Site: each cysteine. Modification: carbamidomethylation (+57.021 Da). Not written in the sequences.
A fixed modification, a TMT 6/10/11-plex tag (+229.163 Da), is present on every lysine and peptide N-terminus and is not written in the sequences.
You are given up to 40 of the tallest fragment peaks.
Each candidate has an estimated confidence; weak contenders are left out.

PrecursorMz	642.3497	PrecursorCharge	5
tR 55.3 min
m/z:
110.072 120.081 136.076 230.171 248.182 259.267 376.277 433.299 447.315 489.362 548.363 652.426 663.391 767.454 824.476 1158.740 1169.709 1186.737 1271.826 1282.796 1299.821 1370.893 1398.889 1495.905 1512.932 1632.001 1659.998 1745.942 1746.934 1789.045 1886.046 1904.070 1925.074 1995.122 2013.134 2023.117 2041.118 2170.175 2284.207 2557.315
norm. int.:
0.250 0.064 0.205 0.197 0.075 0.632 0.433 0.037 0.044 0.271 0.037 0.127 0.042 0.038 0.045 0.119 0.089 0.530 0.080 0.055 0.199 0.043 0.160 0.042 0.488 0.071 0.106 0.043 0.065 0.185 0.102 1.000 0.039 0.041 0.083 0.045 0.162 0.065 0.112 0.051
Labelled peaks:
m/z 376.277: y1 +K
m/z 489.362: y2 +L
m/z 652.426: y3 +Y
m/z 1186.737: b6
m/z 1299.821: b7 +I
m/z 1398.889: b8 +V
m/z 1512.932: b9 +N
m/z 1659.998: b10 +F
m/z 1789.045: b11 +E
m/z 1904.070: b12 +D
m/z 2041.118: b13 +H
m/z 2170.175: b14 +E
m/z 2284.207: b15 +N
m/z 1169.709: b6-NH3
m/z 1282.796: b7-NH3
m/z 1495.905: b9-NH3
m/z 1886.046: b12-H2O
m/z 2023.117: b13-H2O
m/z 1158.740: a6
m/z 1271.826: a7
m/z 1370.893: a8
m/z 1632.001: a10
m/z 2013.134: a13
m/z 110.072: Imm-H
m/z 120.081: Imm-F
m/z 136.076: Imm-Y
m/z 230.171: intact tag
Leading candidate: RTNKVEIVNFEDHENTGNYLK
Estimated confidence: 90%
PTMs: only the fixed ones | Molecular formula: C133[13C]12H230N35[15N]3O43 | Theoretical neutral mass: 3206.7293 Da | Mass error: -5.3 ppm | Intensity explained: 82% | From protein: Uncharacterized zinc-type alcohol dehydrogenase-like protein AdhB (adhB, O06012) | Residues: 221-241 | Neutral mass: 3206.712 Da | Order taken from the database: R1-E6, T16-N18

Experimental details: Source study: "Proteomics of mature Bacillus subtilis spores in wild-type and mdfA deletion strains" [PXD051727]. Organism(s): Bacillus subtilis PY79. Protease for the digest: trypsin. Source instrument: Orbitrap Fusion.